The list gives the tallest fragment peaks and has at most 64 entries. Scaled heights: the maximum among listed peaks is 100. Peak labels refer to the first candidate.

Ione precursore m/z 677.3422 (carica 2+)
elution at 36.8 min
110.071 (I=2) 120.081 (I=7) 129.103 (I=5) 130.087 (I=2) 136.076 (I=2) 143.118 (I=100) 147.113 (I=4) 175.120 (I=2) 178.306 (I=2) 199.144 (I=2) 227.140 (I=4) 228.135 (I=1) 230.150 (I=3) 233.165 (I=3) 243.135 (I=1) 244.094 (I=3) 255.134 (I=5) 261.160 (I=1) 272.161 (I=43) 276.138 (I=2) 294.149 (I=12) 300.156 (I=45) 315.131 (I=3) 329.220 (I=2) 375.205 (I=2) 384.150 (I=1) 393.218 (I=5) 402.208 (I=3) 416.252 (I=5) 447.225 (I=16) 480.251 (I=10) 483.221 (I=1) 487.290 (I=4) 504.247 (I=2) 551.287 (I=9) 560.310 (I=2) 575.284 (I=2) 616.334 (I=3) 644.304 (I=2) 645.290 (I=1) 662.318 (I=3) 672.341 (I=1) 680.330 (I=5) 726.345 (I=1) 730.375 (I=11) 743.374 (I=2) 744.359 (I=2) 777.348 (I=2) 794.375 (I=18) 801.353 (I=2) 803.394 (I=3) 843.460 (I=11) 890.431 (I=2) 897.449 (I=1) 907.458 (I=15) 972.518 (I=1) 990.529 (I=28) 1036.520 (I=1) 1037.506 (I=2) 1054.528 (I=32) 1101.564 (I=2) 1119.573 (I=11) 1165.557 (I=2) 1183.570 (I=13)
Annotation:
m/z 143.118: a1
m/z 300.156: b2
m/z 272.161: a2
m/z 1054.528: y9
m/z 990.529: y9-CH4SO
m/z 794.375: y7
m/z 447.225: b3
m/z 907.458: y8
m/z 1183.570: y10
m/z 294.149: y2
m/z 730.375: y7-CH4SO
m/z 1119.573: y10-CH4SO
m/z 843.460: y8-CH4SO
m/z 480.251: y4
m/z 551.287: y5
m/z 120.081: F immonium
m/z 680.330: y6
m/z 129.103: y1-H2O
m/z 393.218: y3
m/z 416.252: y4-CH4SO
m/z 487.290: y5-CH4SO
m/z 147.113: y1
m/z 616.334: y6-CH4SO
m/z 803.394: b6
m/z 244.094: internal NE
m/z 233.165: internal FL-CO
m/z 662.318: y6-H2O
m/z 230.150: y2-CH4SO
m/z 315.131: internal NEA
m/z 1165.557: y10-H2O
m/z 1037.506: y9-NH3
m/z 560.310: b4
m/z 504.247: internal EFLN
m/z 130.087: y1-NH3
m/z 777.348: y7-NH3
m/z 890.431: y8-NH3
m/z 329.220: y3-CH4SO
m/z 375.205: y3-H2O
m/z 276.138: y2-H2O
m/z 1036.520: y9-H2O
m/z 228.135: internal LN
m/z 261.160: internal FL
Top candidate: (cam)-IEFLNEASVM(ox)K, probability 80%; none of these, probability 20%
Observed mass: 1352.670 Da

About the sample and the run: Taxonomy: Homo sapiens. Sample details: strain: HepG2; material: cells; genotype: ectopic expression of FLAG-tagged insulin receptor; extract: anti-FLAG immunoprecipitation of insulin receptor, on-bead trypsin digest. Digested with trypsin. Run on Orbitrap Fusion Lumos, fragmented with HCD.